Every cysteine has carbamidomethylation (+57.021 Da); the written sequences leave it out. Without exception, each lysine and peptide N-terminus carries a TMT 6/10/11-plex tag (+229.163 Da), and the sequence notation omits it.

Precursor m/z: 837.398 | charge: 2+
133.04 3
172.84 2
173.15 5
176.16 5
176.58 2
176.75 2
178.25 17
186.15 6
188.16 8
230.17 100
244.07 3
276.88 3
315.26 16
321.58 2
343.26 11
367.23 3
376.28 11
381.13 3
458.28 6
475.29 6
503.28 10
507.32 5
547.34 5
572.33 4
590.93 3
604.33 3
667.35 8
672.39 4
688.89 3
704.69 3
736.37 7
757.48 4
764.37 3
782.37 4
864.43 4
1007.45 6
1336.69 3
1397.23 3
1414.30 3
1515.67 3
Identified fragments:
y1	376.28
y2	507.32
y3	667.35
y4	782.37
b1	343.26
b2	503.28
b3	604.33
b4	764.37
b6	1007.45
a1	315.26
a2	475.29
a4	736.37
immonium C(cam)	133.04
whole tag	230.17
Candidate: LCTCQDCMK (confidence 99%)
Modifications: only the fixed ones; Calculated mass: 1672.7811 Da; Explained intensity: 64%; Bond coverage: 8 of 8; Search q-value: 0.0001; Source protein: Putative E3 ubiquitin-protein ligase UBR7 (UBR7, Q8N806); Residues the ladder does not order: none

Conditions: The sample was taken from Homo sapiens. Experimental condition: material: secretome (cell culture supernatant). The proteins had been digested by trypsin. Acquisition instrument: Q Exactive.